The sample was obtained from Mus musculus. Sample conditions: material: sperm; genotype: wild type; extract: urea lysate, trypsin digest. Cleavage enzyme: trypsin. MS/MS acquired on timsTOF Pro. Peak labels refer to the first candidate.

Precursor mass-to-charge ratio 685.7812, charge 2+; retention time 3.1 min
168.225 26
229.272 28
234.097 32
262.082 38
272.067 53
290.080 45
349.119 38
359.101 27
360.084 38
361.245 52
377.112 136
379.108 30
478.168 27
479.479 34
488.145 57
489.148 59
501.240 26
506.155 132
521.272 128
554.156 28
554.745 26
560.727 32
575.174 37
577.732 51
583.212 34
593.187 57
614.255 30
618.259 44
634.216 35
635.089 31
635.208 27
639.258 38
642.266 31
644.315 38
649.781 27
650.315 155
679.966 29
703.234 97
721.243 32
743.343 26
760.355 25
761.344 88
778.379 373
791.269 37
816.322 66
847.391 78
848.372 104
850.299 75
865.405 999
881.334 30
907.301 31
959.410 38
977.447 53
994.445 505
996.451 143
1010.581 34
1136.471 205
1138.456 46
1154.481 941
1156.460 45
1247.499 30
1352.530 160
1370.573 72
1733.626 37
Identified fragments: 272.067 [int. EC(cam)-H2O] | 290.080 [int. EC(cam)] | 349.119 [a(3)] | 359.101 [b(3)-H2O] | 361.245 [y(3)] | 377.112 [b(3)] | 488.145 [b(4)-H2O] | 506.155 [b(4)] | 521.272 [y(4)] | 575.174 [b(5)-H2O] | 593.187 [b(5)] | 642.266 [y(10)^2+] | 650.315 [y(5)] | 703.234 [b(6)-H2O] | 721.243 [b(6)] | 760.355 [y(6)-H2O] | 761.344 [y(6)-NH3] | 778.379 [y(6)] | 847.391 [y(7)-H2O] | 848.372 [y(7)-NH3] | 850.299 [b(7)] | 865.405 [y(7)] | 994.445 [y(8)] | 1136.471 [y(9)-H2O] | 1154.481 [y(9)]
Possible peptides: {"SEC(cam)ESQEC(cam)ITK": 0.99}
Chemical formula: C52H87N15O24S2
Calculated monoisotopic mass: 1369.5490 Da
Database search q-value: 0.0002
Species: Mus musculus
Order not fixed by the main ion series: I9-K11